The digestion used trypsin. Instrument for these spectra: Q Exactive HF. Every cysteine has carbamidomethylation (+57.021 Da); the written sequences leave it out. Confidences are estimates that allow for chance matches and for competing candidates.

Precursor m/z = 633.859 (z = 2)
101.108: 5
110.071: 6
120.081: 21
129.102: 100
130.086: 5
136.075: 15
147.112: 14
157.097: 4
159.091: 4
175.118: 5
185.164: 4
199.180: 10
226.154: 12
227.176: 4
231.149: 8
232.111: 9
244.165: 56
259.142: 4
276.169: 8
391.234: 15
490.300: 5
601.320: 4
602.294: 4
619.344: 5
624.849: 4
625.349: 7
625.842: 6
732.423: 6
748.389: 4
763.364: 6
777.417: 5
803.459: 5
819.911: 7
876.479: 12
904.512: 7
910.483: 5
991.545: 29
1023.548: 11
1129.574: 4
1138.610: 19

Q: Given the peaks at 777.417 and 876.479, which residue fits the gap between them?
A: The observed gap, 99.062, agrees with the residue mass of valine (V), 99.068.

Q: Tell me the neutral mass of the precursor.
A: The m/z less the proton mass (1.00728), all multiplied by 2, is 1265.703 Da.

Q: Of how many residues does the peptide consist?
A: Its length is 11 residues.

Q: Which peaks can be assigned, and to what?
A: y1 = 147.112, y2 = 244.165, y3 = 391.234, y4 = 490.300, y5 = 619.344, y6 = 732.423, y7 = 803.459, y8 = 904.512, y9 = 991.545, y10 = 1138.610, b2 = 276.169, b7 = 777.417, b8 = 876.479, b9 = 1023.548, y1-18 = 129.102, y1-17 = 130.086, y2-18 = 226.154, b2-17 = 259.142, a1 = 101.108, prec-18^2 = 624.849, prec-17^2 = 625.349, imm F = 120.081

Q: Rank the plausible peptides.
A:
1) KFSTALEVFPK	99%

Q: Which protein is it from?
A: T-complex protein 1 subunit theta (100116313, A0A7M7J578), residues 445 to 455.

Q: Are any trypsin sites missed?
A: The missed-cleavage count is 1, with no cut after K1.